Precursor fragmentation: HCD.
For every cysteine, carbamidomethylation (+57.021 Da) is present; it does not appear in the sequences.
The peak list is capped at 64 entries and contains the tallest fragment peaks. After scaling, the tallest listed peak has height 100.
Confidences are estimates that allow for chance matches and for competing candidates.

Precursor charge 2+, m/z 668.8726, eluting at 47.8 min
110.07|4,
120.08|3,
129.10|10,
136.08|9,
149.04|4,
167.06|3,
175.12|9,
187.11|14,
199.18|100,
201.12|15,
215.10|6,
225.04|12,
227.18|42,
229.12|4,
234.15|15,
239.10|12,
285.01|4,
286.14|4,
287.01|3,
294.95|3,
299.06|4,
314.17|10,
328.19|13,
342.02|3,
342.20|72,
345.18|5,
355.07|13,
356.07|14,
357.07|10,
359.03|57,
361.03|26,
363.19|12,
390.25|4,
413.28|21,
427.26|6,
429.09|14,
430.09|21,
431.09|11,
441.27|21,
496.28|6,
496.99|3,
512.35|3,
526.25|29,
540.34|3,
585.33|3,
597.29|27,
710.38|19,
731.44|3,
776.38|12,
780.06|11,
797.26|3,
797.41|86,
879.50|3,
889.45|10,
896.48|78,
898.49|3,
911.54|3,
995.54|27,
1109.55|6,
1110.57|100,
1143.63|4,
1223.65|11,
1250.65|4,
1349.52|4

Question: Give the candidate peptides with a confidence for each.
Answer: LLDVVSLAYESK - secure

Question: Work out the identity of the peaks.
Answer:
234.15: y2
363.19: y3
526.25: y4
597.29: y5
710.38: y6
797.41: y7
896.48: y8
995.54: y9
1110.57: y10
1223.65: y11
227.18: b2
342.20: b3
441.27: b4
540.34: b5
129.10: y1-H2O
345.18: y3-H2O
199.18: a2
413.28: a4
512.35: a5
187.11: VS internal
201.12: SL internal
215.10: DV internal
229.12: LD internal
314.17: DVV internal
328.19: LDV internal
427.26: LDVV internal
136.08: Y immonium